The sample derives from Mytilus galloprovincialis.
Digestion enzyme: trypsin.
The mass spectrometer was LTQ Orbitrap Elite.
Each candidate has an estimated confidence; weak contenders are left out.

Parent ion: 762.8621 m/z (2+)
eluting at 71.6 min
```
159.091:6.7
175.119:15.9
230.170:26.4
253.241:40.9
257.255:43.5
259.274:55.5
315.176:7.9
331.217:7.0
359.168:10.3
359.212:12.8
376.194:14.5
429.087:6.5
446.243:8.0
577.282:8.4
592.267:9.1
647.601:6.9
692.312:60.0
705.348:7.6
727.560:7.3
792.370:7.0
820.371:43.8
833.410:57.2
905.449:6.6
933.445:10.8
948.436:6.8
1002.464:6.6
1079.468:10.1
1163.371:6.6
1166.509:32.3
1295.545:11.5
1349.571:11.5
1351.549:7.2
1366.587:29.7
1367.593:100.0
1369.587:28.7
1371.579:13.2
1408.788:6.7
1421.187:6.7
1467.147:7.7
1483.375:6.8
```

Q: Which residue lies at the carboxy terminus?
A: It is arginine (R).

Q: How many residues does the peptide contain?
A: Its length is 11 residues.

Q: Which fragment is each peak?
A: y1 (175.119); y3 (376.194); y5 (592.267); y6 (705.348); y7 (833.410); y8 (948.436); y9 (1079.468); y10 (1166.509); b1 (359.212); b2 (446.243); b3 (577.282); b4 (692.312); b5 (820.371); b6 (933.445); y3-NH3 (359.168); a1 (331.217); a5 (792.370); whole tag (230.170)

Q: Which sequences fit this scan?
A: [TMT6plex]-ESMDQLSENSR, probability 99%

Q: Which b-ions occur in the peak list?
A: b1, b2, b3, b4, b5 and b6.

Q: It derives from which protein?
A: Golgin subfamily B member 1 (MGAL_10B045670, A0A8B6HSS0), residues 1865 to 1875.

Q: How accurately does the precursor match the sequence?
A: Calculated m/z: 762.8617; error: +0.5 ppm.

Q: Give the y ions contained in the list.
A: y1, y3, y5, y6, y7, y8, y9 and y10.